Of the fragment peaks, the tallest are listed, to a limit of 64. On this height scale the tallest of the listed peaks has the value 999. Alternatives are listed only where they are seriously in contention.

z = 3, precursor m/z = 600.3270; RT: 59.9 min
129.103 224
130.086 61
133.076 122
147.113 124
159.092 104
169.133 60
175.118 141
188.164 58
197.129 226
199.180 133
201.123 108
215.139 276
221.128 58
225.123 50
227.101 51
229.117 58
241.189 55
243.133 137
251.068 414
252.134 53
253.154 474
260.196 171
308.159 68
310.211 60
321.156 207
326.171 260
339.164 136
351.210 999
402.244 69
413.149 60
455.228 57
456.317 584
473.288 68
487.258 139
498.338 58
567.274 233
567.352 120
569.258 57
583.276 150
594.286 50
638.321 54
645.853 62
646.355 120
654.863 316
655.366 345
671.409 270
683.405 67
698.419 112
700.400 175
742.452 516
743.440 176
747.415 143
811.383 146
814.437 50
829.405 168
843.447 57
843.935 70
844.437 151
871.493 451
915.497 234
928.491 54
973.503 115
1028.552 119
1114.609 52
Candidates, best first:
#1 EITFPPGSVEASQPVLK | confident
Calculated monoisotopic mass: 1797.9513 Da
Bond coverage: 10 of 16
Peak labels: y1 +K = 147.11 | y2 +L = 260.20 | y4 +PV = 456.32 | y6 +SQ = 671.41 | y7 +A = 742.45 | y8 +E = 871.49 | y11 +GSV = 1114.61 | y13^2 +PP = 654.86 | b2 +EI = 243.13 | b8 = 829.41 | b9 +V = 928.49 | y1-H2O = 129.10 | y1-NH3 = 130.09 | y5-NH3 = 567.35 | y13-H2O^2 = 645.85 | y13-NH3^2 = 646.36 | b2-H2O = 225.12 | b3-H2O = 326.17 | b8-H2O = 811.38 | a2 = 215.14 | int(PPG) = 252.13 | int(PVL) = 310.21 | int(PPGS) = 339.16 | int(PPGSVE) = 567.27 | y13^2 13C = 655.37

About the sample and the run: The material is from Homo sapiens. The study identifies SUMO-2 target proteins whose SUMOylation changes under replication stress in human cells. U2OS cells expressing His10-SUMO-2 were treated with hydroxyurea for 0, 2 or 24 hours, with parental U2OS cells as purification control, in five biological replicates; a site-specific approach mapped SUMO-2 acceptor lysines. The sample: strain: U2OS; treatment: hydroxyurea; time: 24 h; extract: His10-SUMO-2 conjugate purification (denaturing). Peptides were produced with trypsin as the protease. The peptide ions were fragmented by HCD.